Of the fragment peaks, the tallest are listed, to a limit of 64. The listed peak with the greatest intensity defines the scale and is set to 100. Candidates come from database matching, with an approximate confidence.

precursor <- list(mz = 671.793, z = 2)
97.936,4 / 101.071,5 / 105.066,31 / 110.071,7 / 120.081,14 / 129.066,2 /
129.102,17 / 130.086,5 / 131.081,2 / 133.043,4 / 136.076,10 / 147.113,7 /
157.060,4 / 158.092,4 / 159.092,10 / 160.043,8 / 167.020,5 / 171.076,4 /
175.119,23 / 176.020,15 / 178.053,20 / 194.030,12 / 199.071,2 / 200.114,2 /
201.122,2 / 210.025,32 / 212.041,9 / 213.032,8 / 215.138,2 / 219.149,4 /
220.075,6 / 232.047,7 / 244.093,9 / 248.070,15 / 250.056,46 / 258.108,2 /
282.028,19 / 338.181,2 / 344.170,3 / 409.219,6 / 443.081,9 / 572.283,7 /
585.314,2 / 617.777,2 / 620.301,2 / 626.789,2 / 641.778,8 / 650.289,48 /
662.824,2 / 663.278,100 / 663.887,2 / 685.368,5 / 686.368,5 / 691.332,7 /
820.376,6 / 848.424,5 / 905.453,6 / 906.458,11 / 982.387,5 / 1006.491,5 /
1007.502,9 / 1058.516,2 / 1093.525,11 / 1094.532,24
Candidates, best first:
  [Carbamyl]-RC[Carbamidomethyl]YEAC[Carbamidomethyl]VWR - 70%
Neutral mass: 1341.571 Da
Fragment annotation:
97.936,4 (?) / 101.071,5 (?) / 105.066,31 (?) / 110.071,7 (?) / 120.081,14 (?) / 129.066,2 (?) /
129.102,17 (?) / 130.086,5 (?) / 131.081,2 (?) / 133.043,4 (immonium C(cam)) / 136.076,10 (immonium Y) / 147.113,7 (?) /
157.060,4 (?) / 158.092,4 (y1-NH3) / 159.092,10 (immonium W) / 160.043,8 (?) / 167.020,5 (?) / 171.076,4 (?) /
175.119,23 (y1) / 176.020,15 (?) / 178.053,20 (?) / 194.030,12 (?) / 199.071,2 (?) / 200.114,2 (b1) /
201.122,2 (?) / 210.025,32 (?) / 212.041,9 (?) / 213.032,8 (?) / 215.138,2 (?) / 219.149,4 (?) /
220.075,6 (?) / 232.047,7 (?) / 244.093,9 (?) / 248.070,15 (?) / 250.056,46 (?) / 258.108,2 (?) /
282.028,19 (?) / 338.181,2 (?) / 344.170,3 (y2-NH3) / 409.219,6 (?) / 443.081,9 (?) / 572.283,7 (?) /
585.314,2 (?) / 617.777,2 (?) / 620.301,2 (y4) / 626.789,2 (?) / 641.778,8 (?) / 650.289,48 (?) /
662.824,2 (?) / 663.278,100 (prec-NH3++) / 663.887,2 (?) / 685.368,5 (?) / 686.368,5 (?) / 691.332,7 (y5) /
820.376,6 (y6) / 848.424,5 (?) / 905.453,6 (?) / 906.458,11 (?) / 982.387,5 (b7) / 1006.491,5 (?) /
1007.502,9 (?) / 1058.516,2 (?) / 1093.525,11 (?) / 1094.532,24 (?)

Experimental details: In terms of species, the sample is from Nematostella vectensis. The digesting enzyme was trypsin. Spectra from Q Exactive, fragmentation method HCD.